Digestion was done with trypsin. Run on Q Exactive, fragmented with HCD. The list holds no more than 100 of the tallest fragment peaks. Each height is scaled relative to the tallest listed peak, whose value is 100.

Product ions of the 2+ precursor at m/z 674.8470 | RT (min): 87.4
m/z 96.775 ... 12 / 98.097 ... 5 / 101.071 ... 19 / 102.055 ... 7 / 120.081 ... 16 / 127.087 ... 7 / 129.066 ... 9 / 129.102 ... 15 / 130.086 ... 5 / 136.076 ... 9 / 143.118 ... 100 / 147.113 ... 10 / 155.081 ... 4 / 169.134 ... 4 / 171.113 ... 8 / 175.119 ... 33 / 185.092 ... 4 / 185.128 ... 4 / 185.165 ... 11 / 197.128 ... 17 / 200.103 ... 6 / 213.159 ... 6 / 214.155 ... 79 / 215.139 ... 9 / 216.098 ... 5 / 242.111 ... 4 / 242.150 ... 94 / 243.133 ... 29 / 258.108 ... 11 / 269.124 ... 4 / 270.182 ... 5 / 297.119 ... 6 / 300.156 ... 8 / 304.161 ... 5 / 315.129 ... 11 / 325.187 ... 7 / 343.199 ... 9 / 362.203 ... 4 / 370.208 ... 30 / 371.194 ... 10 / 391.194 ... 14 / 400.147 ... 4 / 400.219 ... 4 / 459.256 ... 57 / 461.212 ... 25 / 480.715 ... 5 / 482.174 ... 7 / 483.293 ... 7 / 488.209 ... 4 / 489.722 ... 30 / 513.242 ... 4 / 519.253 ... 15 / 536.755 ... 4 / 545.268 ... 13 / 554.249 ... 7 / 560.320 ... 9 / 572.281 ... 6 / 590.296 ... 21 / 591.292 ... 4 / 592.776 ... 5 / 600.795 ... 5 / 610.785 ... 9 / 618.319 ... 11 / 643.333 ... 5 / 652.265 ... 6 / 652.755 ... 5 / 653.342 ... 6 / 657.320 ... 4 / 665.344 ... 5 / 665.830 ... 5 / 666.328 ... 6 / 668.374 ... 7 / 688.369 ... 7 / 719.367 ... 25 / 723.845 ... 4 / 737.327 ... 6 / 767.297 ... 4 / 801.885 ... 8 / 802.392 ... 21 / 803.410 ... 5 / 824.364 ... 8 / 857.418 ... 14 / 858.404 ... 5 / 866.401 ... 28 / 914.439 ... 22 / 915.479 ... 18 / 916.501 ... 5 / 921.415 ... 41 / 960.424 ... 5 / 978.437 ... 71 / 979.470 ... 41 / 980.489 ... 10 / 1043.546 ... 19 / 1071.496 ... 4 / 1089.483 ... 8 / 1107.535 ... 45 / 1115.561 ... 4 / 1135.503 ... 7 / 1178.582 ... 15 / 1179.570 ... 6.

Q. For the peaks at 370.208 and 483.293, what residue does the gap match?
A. The step is 113.085; leucine or isoleucine (L/I) has residue mass 113.084 and matches it.

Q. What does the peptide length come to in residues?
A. 11 residues in total.

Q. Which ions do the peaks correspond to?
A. 175.119 y1+ | 304.161 y2+ | 391.194 y3+ | 519.253 y4+ | 618.319 y5+ | 719.367 y6+ | 866.401 y7+ | 1107.535 y9+ | 1178.582 y10+ | 171.113 b1+ | 242.150 b2+ | 370.208 b3+ | 483.293 b4+ | 1043.546 y9-CH4SO+ | 545.268 y9-H2O++ | 143.118 a1+ | 214.155 a2+ | 666.328 parent-NH3++ | 200.103 internal-AQ | 216.098 internal-QS | 101.071 immonium Q | 102.055 immonium E

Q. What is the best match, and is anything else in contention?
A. (cam)-LAQLM(ox)TVQSER [0.85]

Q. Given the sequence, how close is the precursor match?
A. We calculate m/z 674.8481, so the error is -1.6 ppm.

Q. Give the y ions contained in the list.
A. y1, y2, y3, y4, y5, y6, y7, y9 and y10.

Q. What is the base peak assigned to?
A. Assignment for m/z 143.118: a1+, i.e. the first residue (L), charge 1+, minus CO.

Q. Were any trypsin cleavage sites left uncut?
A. No site was missed.